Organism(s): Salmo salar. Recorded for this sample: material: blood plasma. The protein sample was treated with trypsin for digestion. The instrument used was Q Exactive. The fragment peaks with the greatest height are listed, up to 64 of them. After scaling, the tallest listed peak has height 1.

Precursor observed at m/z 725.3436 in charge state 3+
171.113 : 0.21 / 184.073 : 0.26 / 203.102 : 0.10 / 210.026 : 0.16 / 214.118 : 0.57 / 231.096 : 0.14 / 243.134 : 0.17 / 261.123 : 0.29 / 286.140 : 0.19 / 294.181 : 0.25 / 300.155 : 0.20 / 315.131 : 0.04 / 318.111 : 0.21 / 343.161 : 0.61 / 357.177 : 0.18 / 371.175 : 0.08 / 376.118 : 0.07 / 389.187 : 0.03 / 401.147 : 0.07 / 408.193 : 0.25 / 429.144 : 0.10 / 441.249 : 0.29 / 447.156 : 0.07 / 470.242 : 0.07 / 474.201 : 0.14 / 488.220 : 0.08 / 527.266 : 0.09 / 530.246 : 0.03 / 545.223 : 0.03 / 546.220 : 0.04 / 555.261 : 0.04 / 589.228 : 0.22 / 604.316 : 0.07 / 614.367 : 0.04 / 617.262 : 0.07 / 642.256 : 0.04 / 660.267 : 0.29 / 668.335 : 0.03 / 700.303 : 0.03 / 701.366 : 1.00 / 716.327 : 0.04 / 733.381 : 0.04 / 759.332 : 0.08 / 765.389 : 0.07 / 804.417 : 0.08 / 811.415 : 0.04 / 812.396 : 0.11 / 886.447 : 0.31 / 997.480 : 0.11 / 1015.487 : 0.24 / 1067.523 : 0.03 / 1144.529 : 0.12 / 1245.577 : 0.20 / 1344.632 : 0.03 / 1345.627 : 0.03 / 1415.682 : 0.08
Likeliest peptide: [Carbamyl]-GLEMDAVAVTEEGQPYFFK
Match probability: 0.90
Modifications: carbamylation on the N-terminus
Molecular formula: C98H144N22O32S
Monoisotopic mass: 2173.0038 Da
Bond coverage: 14 of 18
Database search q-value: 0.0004
Protein's organism: Salmo salar
Marked peaks: {"171.113": "int. AV", "203.102": "int. TE-28", "214.118": "b2", "231.096": "int. TE", "243.134": "int. LE", "261.123": "int. PY", "286.140": "int. DAV", "294.181": "y2", "315.131": "int. EGQ", "318.111": "int. MDA", "343.161": "b3", "357.177": "int. DAVA", "376.118": "int. EMD", "408.193": "int. PYF", "441.249": "y3", "447.156": "int. EMDA", "474.201": "b4", "555.261": "int. PYFF", "589.228": "b5", "604.316": "y4", "642.256": "b6-18", "660.267": "b6", "701.366": "y5", "759.332": "b7", "812.396": "y6-17", "886.447": "y7", "997.480": "y8-18", "1015.487": "y8", "1144.529": "y9", "1245.577": "y10", "1415.682": "y12"}